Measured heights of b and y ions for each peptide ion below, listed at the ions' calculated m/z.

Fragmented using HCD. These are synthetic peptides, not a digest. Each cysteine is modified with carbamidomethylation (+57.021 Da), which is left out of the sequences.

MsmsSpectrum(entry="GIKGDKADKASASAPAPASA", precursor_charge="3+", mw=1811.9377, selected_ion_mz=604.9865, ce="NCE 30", peakList={734.89: (100, "b16++"), 345.18: (42, "y4"), 177.09: (40, "y2"), 650.85: (28, "b14++"), 818.94: (22, "b18++"), 699.37: (11, "b15++"), 615.33: (4, "b13++"), 513.27: (4, "y6"), 785.42: (3, "b8"), 471.26: (3, "b5"), 783.42: (3, "b17++"), 571.81: (3, "b12++"), 1300.69: (2, "b14"), 248.12: (2, "y3"), 862.45: (2, "b19++"), 457.26: (2, "b9++"), 492.78: (1, "b10++"), 536.29: (1, "b11++"), 356.23: (1, "b4"), 171.11: (1, "b2"), 1142.62: (1, "b12"), 416.21: (1, "y5"), 299.21: (1, "b3"), 670.39: (1, "b7"), 1229.65: (1, "b13"), 984.55: (1, "b10"), 913.51: (1, "b9"), 1071.58: (1, "b11"), 757.88: (1, "y17++"), 1468.78: (1, "b16"), 393.21: (1, "b8++")})

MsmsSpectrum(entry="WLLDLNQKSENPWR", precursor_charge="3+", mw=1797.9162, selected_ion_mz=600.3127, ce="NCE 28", peakList={750.38: (100, "y12++"), 806.93: (31, "y13++"), 693.84: (26, "y11++"), 300.17: (17, "b2"), 636.33: (17, "y10++"), 788.37: (13, "y6"), 579.79: (11, "y9++"), 458.25: (8, "y3"), 572.29: (6, "y4"), 916.46: (4, "y7"), 701.34: (3, "y5"), 175.12: (2, "y1"), 1044.52: (2, "y8"), 522.76: (2, "y8++"), 458.74: (2, "y7++"), 413.25: (2, "b3"), 528.28: (1, "b4"), 229.63: (1, "y3++"), 1158.57: (1, "y9"), 361.20: (1, "y2"), 286.65: (1, "y4++"), 883.47: (1, "b7")})

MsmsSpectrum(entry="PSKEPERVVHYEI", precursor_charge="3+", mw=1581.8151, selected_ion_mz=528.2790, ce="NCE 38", peakList={580.31: (100, "b10++"), 157.10: (24, "b3++"), 1141.60: (24, "y9"), 511.79: (20, "b9++"), 132.10: (18, "y1"), 571.30: (16, "y9++"), 1022.56: (16, "b9"), 442.23: (12, "b4"), 185.09: (10, "b2"), 462.25: (10, "b8++"), 743.39: (9, "y12++"), 522.78: (7, "y8++"), 313.19: (6, "b3"), 635.82: (5, "y10++"), 561.27: (5, "y4"), 261.14: (4, "y2")})